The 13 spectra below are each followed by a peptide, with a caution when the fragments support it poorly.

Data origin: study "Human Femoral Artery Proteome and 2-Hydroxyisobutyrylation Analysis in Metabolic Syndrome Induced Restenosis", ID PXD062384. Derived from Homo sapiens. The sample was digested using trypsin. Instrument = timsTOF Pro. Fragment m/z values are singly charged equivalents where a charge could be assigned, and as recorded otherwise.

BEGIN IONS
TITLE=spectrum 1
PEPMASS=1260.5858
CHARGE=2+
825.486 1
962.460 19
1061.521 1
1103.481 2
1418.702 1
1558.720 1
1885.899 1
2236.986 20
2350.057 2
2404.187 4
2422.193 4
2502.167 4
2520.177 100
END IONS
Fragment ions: y8+ (962.460) | y9+ (1061.521) | b10+ (1103.481) | b15+ (1558.720) | y17+ (1885.899) | y20+ (2236.986) | y21+ (2350.057) | prec+ (2520.177)
ID: GLIPSS(+79.97)PQNEPTASVPPESDVYR - 70% or GLIPS(+79.97)SPQNEPTASVPPESDVYR - 20%
Positional isomers that this scan does not fully resolve.
Observed mass: 2519.157 Da

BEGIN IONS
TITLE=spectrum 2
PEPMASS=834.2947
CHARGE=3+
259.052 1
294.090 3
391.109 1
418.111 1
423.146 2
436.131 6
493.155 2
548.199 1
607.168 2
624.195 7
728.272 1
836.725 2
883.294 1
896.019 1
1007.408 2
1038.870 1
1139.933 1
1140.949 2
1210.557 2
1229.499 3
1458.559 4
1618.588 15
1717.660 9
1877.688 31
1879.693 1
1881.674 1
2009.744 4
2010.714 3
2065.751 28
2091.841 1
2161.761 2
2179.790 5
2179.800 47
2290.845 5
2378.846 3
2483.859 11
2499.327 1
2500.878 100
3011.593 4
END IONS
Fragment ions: b3+ (436.131) | b4+ (493.155) | b5-NH3+ (607.168) | b5+ (624.195) | b7+ (883.294) | y19++ (1139.933) | y12+ (1458.559) | y13+ (1618.588) | y14+ (1717.660) | y15+ (1877.688) | y17+ (2065.751) | y18+ (2179.790) | prec+ (2500.878)
ID: C(+119.00)VNGMC(+57.02)VC(+57.02)DDGYTGEDC(+57.02)RDR - 40%
Observed mass: 2499.862 Da

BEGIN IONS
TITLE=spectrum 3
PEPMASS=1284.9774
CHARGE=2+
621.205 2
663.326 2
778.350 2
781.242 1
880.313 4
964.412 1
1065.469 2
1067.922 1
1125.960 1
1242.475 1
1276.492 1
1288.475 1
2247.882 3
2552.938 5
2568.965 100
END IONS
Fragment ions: b5+ (621.205) | y5+ (663.326) | y6+ (778.350) | b6+ (781.242) | b7+ (880.313) | y8+ (964.412) | y9+ (1065.469) | prec-NH3++ (1276.492) | y19+ (2247.882) | prec+ (2568.965)
ID: C(+119.00)VNGQC(+57.02)VC(+57.02)DEGYTGEDC(+57.02)SQLR - 40%
Observed mass: 2567.940 Da

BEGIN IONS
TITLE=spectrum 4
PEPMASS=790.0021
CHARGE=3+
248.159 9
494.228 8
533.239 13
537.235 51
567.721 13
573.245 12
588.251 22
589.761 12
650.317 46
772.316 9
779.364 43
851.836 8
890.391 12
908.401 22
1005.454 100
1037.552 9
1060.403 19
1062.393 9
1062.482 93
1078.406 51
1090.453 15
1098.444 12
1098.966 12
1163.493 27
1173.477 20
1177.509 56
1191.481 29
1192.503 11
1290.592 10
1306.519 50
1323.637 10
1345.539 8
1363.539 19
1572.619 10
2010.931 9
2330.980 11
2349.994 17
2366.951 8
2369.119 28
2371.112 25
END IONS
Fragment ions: y2+ (248.159) | y8-H2O++ (494.228) | y4+ (537.235) | y5+ (650.317) | y6+ (779.364) | y7-H2O+ (890.391) | y7+ (908.401) | y8+ (1005.454) | b10-H2O+ (1060.403) | y9+ (1062.482) | b10+ (1078.406) | y19++ (1098.444) | a11+ (1163.493) | b11-H2O+ (1173.477) | y10+ (1177.509) | b11+ (1191.481) | y11+ (1290.592) | b12+ (1306.519) | b13-H2O+ (1345.539) | b13+ (1363.539)
ID: ATFGC(+57.02)HD(-18.01)GYSLDGPEEIEC(+57.02)TK - 45% or ATFGC(+57.02)HDGYS(-18.01)LDGPEEIEC(+57.02)TK - 30% or AT(-18.01)FGC(+57.02)HDGYSLDGPEEIEC(+57.02)TK - 10%
Positional isomers that this scan does not fully resolve.
Observed mass: 2366.984 Da

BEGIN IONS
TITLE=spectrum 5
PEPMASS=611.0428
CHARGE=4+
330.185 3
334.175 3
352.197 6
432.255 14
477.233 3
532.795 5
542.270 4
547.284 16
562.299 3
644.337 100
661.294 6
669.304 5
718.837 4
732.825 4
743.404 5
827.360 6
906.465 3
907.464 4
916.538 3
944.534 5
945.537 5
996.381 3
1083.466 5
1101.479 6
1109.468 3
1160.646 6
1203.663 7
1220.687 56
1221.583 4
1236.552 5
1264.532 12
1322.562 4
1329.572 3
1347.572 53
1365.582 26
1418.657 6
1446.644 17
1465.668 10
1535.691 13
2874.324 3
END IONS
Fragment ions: int. VAY (334.175) | b3+ (352.197) | y4+ (432.255) | y5+ (547.284) | y6+ (644.337) | b13++ (732.825) | y7+ (743.404) | y8+ (906.465) | b10-H2O+ (1083.466) | b10+ (1101.479) | b11+ (1264.532) | b12-H2O+ (1347.572) | b12+ (1365.582) | b13-H2O+ (1446.644) | b14+ (1535.691)
ID: THIQDNHDGT(-18.01)YTVAYVPDVTGR - 10% or THIQDNHD(-18.01)GTYTVAYVPDVTGR - 10% or THIQD(-18.01)NHDGTYTVAYVPDVTGR - 10%
Positional isomers that this scan does not fully resolve.
Observed mass: 2440.142 Da

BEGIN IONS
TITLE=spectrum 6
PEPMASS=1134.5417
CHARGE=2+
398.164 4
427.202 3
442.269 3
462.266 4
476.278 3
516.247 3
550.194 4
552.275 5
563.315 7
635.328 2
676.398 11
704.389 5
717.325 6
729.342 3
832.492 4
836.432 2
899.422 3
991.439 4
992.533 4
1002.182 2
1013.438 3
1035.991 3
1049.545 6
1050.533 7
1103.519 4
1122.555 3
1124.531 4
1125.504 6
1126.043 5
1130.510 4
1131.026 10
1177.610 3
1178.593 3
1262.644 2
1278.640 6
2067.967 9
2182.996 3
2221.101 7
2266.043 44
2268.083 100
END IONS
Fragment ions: b4+ (442.269) | y4+ (476.278) | y11-NH3++ (552.275) | y5+ (563.315) | y6+ (676.398) | b6+ (717.325) | y8+ (832.492) | y9+ (992.533) | y10+ (1049.545) | prec-NH3++ (1126.043) | b10-H2O+ (1130.510) | y12+ (1177.610) | y13+ (1278.640) | y19+ (2067.967) | prec+ (2268.083)
ID: LSLQN(+0.98)C(+57.02)C(+57.02)LTGAGC(+57.02)GVLSSTLR - 95%
PTMs: deamidation on N5, carbamidomethylation on C6, carbamidomethylation on C7 and carbamidomethylation on C13; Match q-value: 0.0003; Observed mass: 2267.069 Da

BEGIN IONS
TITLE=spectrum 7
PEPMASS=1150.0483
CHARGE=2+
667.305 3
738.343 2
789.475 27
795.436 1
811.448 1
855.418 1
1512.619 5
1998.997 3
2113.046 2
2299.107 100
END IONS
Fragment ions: b8+ (667.305) | b9+ (738.343) | y8+ (795.436) | y23+ (1998.997) | y25+ (2113.046) | prec+ (2299.107)
ID: GEGGPP(+15.99)GVAGP(+15.99)P(+15.99)GGSGPAGPP(+15.99)GPQGVK - 15% or GEGGPP(+15.99)GVAGPP(+15.99)GGSGP(+15.99)AGPP(+15.99)GPQGVK - 15%
Positional isomers that this scan does not fully resolve.
Observed mass: 2298.082 Da

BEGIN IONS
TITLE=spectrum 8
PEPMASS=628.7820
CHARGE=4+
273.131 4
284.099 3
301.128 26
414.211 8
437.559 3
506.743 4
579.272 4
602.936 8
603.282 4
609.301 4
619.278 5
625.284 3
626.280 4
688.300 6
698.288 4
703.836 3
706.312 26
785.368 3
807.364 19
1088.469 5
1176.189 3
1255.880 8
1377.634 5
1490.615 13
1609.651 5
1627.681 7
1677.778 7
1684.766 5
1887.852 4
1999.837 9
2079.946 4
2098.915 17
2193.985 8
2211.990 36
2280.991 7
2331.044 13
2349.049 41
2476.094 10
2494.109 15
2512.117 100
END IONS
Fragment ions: a2+ (273.131) | b2+ (301.128) | b3+ (414.211) | b16+++ (602.936) | y6+ (619.278) | y14++ (688.300) | y7+ (706.312) | y8+ (807.364) | y11+ (1088.469) | y15+ (1490.615) | y16-H2O+ (1609.651) | y16+ (1627.681) | y19+ (1999.837) | y20+ (2098.915) | y21-H2O+ (2193.985) | y21+ (2211.990) | b21+ (2280.991) | y22-H2O+ (2331.044) | y22+ (2349.049) | prec+ (2512.117)
ID: YHLVDKEHDSAEGSHTSGQSN(+0.98)GR - 85% or YHLVDKEHDSAEGSHTSGQ(+0.98)SNGR - 10%
Positional isomers that this scan does not fully resolve.
PTMs: deamidation on N21; Observed mass: 2511.099 Da

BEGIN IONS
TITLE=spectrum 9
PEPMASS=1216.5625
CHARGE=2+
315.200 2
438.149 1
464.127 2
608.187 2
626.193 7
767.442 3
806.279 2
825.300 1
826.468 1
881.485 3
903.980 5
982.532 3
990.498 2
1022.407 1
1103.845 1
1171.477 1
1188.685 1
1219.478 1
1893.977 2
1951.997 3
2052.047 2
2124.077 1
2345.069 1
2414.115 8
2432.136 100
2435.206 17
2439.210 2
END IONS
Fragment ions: y3+ (315.200) | b4-H2O+ (464.127) | b6-H2O+ (608.187) | b6+ (626.193) | y8+ (767.442) | b8-H2O+ (806.279) | y10+ (881.485) | y18++ (903.980) | y11+ (982.532) | y19+ (1893.977) | y21+ (2052.047) | prec+ (2432.136)
ID: C(+119.00)SATGSPTPTLEWTGGPGGQLPAK - 40%
Observed mass: 2431.110 Da

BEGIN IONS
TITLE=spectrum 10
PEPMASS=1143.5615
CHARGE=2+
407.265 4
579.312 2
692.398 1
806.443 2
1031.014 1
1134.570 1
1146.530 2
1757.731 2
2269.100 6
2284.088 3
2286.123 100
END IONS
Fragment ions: y3+ (407.265) | y5+ (579.312) | y6+ (692.398) | y7+ (806.443) | prec-H2O++ (1134.570) | prec+ (2286.123)
ID: INESTQNWHQLENIGN(+0.98)FIK - 60%
Observed mass: 2285.108 Da

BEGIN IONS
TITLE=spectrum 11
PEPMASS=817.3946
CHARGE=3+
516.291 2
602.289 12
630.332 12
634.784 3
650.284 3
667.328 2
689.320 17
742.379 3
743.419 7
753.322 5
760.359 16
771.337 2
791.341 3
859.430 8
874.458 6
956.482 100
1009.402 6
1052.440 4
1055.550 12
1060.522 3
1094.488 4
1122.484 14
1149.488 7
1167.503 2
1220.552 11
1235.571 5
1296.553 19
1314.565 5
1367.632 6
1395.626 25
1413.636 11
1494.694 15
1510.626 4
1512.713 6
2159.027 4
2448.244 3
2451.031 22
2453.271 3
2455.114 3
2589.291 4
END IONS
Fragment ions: y6+ (602.289) | y7+ (689.320) | b6+ (753.322) | y8+ (760.359) | y9+ (859.430) | y10+ (956.482) | b9+ (1052.440) | y11+ (1055.550) | b10+ (1149.488) | b11+ (1296.553) | a12+ (1367.632) | b12+ (1395.626) | b13+ (1494.694)
ID: FN(-17.03)EEHIPDSPFVVPVASPSGDAR - 35%
Observed mass: 2449.162 Da

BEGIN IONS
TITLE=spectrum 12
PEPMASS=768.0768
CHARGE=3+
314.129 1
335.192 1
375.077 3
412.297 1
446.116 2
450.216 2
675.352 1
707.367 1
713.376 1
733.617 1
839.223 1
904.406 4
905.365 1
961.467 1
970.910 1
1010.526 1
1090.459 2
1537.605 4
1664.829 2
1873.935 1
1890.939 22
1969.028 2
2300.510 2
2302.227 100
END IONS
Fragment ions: y3+ (335.192) | b4+ (412.297) | y12++ (675.352) | y15+ (1664.829) | y17-NH3+ (1873.935) | y17+ (1890.939) | prec+ (2302.227)
ID: LGIKPESVQ(+0.98)PHRPTTNPNTSK - 35% or LGIKPESVQPHRPTTNPN(+0.98)TSK - 20%
Positional isomers that this scan does not fully resolve.
Observed mass: 2301.209 Da

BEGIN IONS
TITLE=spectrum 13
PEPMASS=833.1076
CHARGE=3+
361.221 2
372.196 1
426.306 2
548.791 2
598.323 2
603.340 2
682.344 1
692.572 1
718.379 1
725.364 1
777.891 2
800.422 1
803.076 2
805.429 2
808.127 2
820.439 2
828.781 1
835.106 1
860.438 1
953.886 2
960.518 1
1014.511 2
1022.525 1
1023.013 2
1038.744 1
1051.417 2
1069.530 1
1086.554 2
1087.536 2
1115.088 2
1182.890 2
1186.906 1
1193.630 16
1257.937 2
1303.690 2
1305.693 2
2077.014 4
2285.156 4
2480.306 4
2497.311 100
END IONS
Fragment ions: y3+ (361.221) | y9++ (548.791) | y5+ (603.340) | y12++ (718.379) | y7+ (860.438) | y17++ (1022.525) | y19++ (1086.554) | y10+ (1193.630) | y20+ (2285.156) | prec+ (2497.311)
ID: VILGAHQEVN(+0.98)LEPHVQEIEVSR - 65% or VILGAHQ(+0.98)EVNLEPHVQEIEVSR - 20%
Positional isomers that this scan does not fully resolve.
Observed mass: 2496.301 Da